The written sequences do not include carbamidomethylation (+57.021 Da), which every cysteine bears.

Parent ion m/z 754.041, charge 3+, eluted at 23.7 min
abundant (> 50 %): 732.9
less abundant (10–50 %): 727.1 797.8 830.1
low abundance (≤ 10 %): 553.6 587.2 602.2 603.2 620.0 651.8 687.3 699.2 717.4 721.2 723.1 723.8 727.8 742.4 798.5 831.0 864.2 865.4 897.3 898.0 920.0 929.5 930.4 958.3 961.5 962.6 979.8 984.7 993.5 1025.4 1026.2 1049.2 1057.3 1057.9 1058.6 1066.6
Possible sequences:
1. M[Oxidation]QEEVVRREEAAVDAQQQK (99%)
Modifications: oxidation on M1
Formula: C91H154N30O35S
Calculated monoisotopic mass: 2259.0914 Da
Explained intensity: 27%
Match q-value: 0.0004
Measured neutral mass: 2259.101 Da
Order not shown by the fragments: M1-E10, V13-D14, Q17-K19
Ions assigned:
mz,ion
602.2,y5
603.2,y5 M+1
651.8,b10²⁺
723.1,b12²⁺
798.5,y7-H2O
830.1,b14²⁺
865.4,b15²⁺
929.5,b16²⁺
993.5,b17²⁺ or y17²⁺

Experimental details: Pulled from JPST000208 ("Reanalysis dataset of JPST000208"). The sample was prepared from Homo sapiens. Recorded for this sample: material: cultured cells; health: colorectal cancer; mixed cell lines: SW480 (non-metastatic) and SW620 (metastatic). Proteolysis: trypsin. Spectrometer: LTQ Orbitrap Velos. Expect fragment mass errors of up to 0.5 m/z.